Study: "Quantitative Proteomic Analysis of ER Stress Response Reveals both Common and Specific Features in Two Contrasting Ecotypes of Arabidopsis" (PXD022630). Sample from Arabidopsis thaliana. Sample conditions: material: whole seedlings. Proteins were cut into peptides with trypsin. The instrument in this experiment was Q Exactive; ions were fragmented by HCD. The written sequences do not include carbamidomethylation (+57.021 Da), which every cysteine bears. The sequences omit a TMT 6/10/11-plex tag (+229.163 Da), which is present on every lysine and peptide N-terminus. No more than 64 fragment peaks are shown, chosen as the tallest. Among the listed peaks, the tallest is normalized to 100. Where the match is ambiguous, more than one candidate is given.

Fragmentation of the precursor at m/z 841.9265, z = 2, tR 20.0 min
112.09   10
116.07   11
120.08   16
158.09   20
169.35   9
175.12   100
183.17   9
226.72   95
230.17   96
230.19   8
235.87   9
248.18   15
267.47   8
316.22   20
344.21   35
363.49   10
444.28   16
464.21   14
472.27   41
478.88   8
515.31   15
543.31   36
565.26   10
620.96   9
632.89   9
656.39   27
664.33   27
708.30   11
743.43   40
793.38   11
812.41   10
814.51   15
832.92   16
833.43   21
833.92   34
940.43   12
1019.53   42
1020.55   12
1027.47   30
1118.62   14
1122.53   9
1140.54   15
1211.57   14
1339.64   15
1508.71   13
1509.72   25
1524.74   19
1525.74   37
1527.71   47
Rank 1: NQALSFEVTSSDR - 99%
Mods: only the fixed ones
Elemental formula: C68[13C]4H116N19[15N]O26
Monoisotopic mass: 1681.8474 Da
Precursor mass error: -5.3 ppm
Matched intensity: 68%
Bond coverage: 10 of 12
Residues whose order the peaks leave open: S10-D12
Fragment annotation: 175.12: y1 | 464.21: y4 | 565.26: y5 | 664.33: y6 | 793.38: y7 | 940.43: y8 | 1027.47: y9 | 1140.54: y10 | 1211.57: y11 | 1339.64: y12 | 344.21: b1 | 472.27: b2 | 543.31: b3 | 656.39: b4 | 743.43: b5 | 1019.53: b7 | 1118.62: b8 | 1508.71: b12 | 158.09: y1-NH3 | 1122.53: y10-H2O | 316.22: a1 | 444.28: a2 | 515.31: a3 | 832.92: p-H2O(2+) | 833.43: p-NH3(2+) | 112.09: immonium R-NH3 | 120.08: immonium F | 230.17: whole tag | 833.92: p-NH3(2+) 13C | 1020.55: b7 13C